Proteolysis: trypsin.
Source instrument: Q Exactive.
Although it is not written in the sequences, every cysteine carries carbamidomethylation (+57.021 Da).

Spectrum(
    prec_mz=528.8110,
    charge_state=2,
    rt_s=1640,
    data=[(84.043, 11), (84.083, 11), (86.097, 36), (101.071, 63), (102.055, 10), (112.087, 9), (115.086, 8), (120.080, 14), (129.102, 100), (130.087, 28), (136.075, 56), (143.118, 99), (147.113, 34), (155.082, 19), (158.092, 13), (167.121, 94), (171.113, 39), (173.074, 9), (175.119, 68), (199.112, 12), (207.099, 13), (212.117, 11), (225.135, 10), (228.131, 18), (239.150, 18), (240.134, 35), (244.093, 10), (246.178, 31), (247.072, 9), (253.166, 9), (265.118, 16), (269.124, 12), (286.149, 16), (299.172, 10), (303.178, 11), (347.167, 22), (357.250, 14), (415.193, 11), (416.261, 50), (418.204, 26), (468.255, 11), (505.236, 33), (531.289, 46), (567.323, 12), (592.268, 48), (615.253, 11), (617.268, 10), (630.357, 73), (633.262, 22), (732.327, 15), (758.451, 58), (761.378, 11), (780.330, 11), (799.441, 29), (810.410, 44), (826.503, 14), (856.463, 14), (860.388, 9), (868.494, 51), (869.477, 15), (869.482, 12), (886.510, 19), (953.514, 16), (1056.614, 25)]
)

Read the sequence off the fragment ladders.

For the precursor at m/z 528.8110 in charge state 2+, the neutral mass is 1055.607 Da.

y ladder, starting at 19.018 for water plus a proton, read from the C-terminus:
y1 175.119: +156.101 = R
y2 303.178: +128.059 = Q
y3 416.261: +113.083 = L/I
y4 531.289: +115.028 = D
y5 630.357: +99.068 = V
y6 758.451: +128.094 = K
y7 886.510: +128.059 = Q
Last y -> MH+ (whole peptide): 170.10 = possibly A + V, or G + L/I

Beginning at a proton (1.007), read the b ions from the N-terminus:
b2 171.113: +170.106 = possibly A + V, or G + L/I
b3 299.172: +128.059 = Q

Putting the steps together: [gap 170.106]QKVDLQR. This is not a full sequence. Leu and Ile weigh the same, so both are written L.

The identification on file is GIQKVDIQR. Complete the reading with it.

The gap of 170.106 is GI, calculated 170.106.
Its calculated mass is 1055.609 Da, and the precursor gives 1055.607.

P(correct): 99%
Fragment matches: 175.119 -> y1, 303.178 -> y2, 416.261 -> y3, 531.289 -> y4, 630.357 -> y5, 758.451 -> y6, 886.510 -> y7, 171.113 -> b2, 299.172 -> b3, 158.092 -> y1-NH3, 286.149 -> y2-NH3, 868.494 -> y7-H2O, 869.482 -> y7-NH3, 143.118 -> a2, 1056.614 -> parent, 84.043 -> Imm-Q-NH3, 86.097 -> Imm-L/I, 101.071 -> Imm-Q, 112.087 -> Imm-R-NH3